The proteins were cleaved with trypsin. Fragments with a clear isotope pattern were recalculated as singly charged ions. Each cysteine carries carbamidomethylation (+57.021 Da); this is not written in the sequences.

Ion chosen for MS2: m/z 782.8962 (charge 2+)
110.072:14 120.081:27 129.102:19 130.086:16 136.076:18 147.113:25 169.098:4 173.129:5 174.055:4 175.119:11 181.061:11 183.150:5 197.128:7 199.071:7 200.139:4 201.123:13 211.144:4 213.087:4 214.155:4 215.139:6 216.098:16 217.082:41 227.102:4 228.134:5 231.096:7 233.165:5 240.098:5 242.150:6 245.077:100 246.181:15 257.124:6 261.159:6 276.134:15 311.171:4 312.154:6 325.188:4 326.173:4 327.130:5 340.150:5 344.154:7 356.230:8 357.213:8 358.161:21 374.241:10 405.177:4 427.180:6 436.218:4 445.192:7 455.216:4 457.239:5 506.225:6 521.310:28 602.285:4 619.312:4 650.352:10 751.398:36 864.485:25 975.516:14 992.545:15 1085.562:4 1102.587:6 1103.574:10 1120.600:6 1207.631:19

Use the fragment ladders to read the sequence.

Precursor m/z 782.8962 at 2+ works out to 1563.778 Da neutral mass.

y series from the C-terminal end, starting value H2O + H+ (19.018):
y1 147.113: +128.095 = K
y2 246.181: +99.068 = V
y3 374.241: +128.060 = Q
y4 521.310: +147.069 = F
y5 650.352: +129.042 = E
y6 751.398: +101.046 = T
y7 864.485: +113.087 = L/I
y8 992.545: +128.060 = Q
y9 1120.600: +128.055 = Q
y10 1207.631: +87.031 = S
Taking the last y ion from MH+ leaves 357.15 = an unassigned stretch

b series, N-terminal residue first, counted from a proton (1.007):
b2 245.077: +244.070 = a gap that may be D + E, or M(+15.99) + P (this step gives no order)
b3 358.161: +113.084 = L/I
b4 445.192: +87.031 = S

So far the sequence reads [244.070]LSQQLTEFQVK, with masses in place of the unread parts. Mass does not tell L from I, so L stands for either.

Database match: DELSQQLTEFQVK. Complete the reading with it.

244.070: DE, 244.070 by calculation
Whole peptide: calculated 1563.778 Da, measured 1563.778.

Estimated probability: 0.99
Interpreted peaks:
Imm-F	120.081
y1-H2O	129.102
y1-NH3	130.086
y1	147.113
LS-CO internal	173.129
LT-H2O internal	197.128
QV-CO internal	200.139
LS internal	201.123
TE-H2O internal	213.087
QL-CO internal	214.155
LT internal	215.139
SQ internal	216.098
a2	217.082
QV internal	228.134
TE internal	231.096
QL internal	242.150
b2	245.077
y2	246.181
QQ internal	257.124
FQ internal	276.134
b3-H2O	340.150
SQQ internal	344.154
y3-H2O	356.230
y3-NH3	357.213
b3	358.161
y3	374.241
EFQ internal	405.177
b4-H2O	427.180
b4	445.192
LSQQ internal	457.239
TEFQ internal	506.225
y4	521.310
y5	650.352
y6	751.398
y7	864.485
y8-NH3	975.516
y8	992.545
y9-H2O	1102.587
y9-NH3	1103.574
y9	1120.600
y10	1207.631